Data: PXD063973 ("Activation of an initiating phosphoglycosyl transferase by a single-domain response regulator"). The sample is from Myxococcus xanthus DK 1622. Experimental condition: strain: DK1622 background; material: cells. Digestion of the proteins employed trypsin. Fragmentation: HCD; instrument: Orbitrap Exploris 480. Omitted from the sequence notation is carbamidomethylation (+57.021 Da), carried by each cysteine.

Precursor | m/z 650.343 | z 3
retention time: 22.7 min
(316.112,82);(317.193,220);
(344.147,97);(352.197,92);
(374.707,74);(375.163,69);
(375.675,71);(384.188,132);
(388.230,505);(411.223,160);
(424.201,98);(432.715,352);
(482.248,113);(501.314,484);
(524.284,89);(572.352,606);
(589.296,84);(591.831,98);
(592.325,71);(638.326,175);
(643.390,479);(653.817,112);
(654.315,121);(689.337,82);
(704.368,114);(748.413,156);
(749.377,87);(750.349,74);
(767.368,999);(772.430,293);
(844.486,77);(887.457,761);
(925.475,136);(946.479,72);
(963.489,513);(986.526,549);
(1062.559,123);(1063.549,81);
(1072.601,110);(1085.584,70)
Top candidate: THLTANEPVVDEAALAAAR - almost certain
Calculated mass: 1948.0014 Da
Intensity explained: 88%
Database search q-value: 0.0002
Precursor neutral mass: 1948.007 Da
Order not shown by the fragments: T1-L3, T4-A5, A17-R19
Peak labels: y3 = 317.193, y4 = 388.230, y5 = 501.314, y6 = 572.352, y7 = 643.390, y8 = 772.430, y9 = 887.457, y10 = 986.526, y12++ = 591.831, b3 = 352.197, b5 = 524.284, b6 = 638.326, b7 = 767.368, b7++ = 384.188, b8++ = 432.715, b9 = 963.489, b9++ = 482.248, b10 = 1062.559, b11++ = 589.296, b12++ = 653.817, b13++ = 689.337, y14-H2O++ = 704.368, b7-NH3++ = 375.675, b8-NH3++ = 424.201, int. DEA = 316.112, int. VDE = 344.147, int. PVVD = 411.223, b12++ isotope = 654.315